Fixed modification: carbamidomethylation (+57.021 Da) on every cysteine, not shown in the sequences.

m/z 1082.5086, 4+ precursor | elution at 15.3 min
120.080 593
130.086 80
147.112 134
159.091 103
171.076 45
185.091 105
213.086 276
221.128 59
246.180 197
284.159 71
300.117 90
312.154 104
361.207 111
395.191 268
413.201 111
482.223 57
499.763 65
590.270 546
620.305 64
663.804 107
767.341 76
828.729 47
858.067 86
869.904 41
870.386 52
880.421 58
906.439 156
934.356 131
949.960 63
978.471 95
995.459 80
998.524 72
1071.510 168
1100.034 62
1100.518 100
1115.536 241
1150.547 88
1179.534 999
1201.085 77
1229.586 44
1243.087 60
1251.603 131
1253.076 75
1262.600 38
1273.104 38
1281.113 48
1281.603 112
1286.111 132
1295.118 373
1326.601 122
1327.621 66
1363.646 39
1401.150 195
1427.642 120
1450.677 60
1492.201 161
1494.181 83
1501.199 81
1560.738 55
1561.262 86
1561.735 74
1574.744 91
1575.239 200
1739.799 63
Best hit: VRLPSRCEPPGTTCTVSGWGTTTSPDVTFPSDLM(ox)CVDVK (99%)
Mods: oxidation on M34
Monoisotopic mass: 4326.0065 Da
Mass error: -0.3 ppm
Protein: Kallikrein-7 (KLK7, P49862)
Protein positions: 131-169
Taxon: Homo sapiens
Observed mass: 4326.005 Da
Residues whose order the peaks leave open: V1-E8, P9-V16, P25-D26, P30-S31, C35-V36
Fragment matches: b2-NH3++ = 120.080, y1-NH3 = 130.086, y1 = 147.112, imm(W) = 159.091, int. PS = 185.091, int. PD = 213.086, y2 = 246.180, int. SPD = 300.117, int. PDV = 312.154, y3 = 361.207, int. PDVT = 413.201, b8++ = 499.763, y10++ = 590.270, y5 = 620.305, y11++ = 663.804, y6 = 767.341, y15++ = 869.904, y7 = 880.421, b16++ = 906.439, b17++ = 949.960, b18++ = 978.471, y8 = 995.459, b8 = 998.524, b19++ = 1071.510, b20++ = 1100.034, y10-CH4SO = 1115.536, b21++ = 1150.547, y10 = 1179.534, b23-NH3++ = 1243.087, b23++ = 1251.603, y11-CH4SO = 1262.600, b24-H2O++ = 1286.111, b24++ = 1295.118, y11 = 1326.601, y12-CH4SO = 1363.646, b26++ = 1401.150, y12 = 1427.642, b27++ = 1450.677, b28-H2O++ = 1492.201, b28++ = 1501.199, b29++ = 1574.744, b29++ isotope = 1575.239

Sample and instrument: Organism(s): Homo sapiens. Digestion of the proteins employed trypsin. Fragmentation: HCD.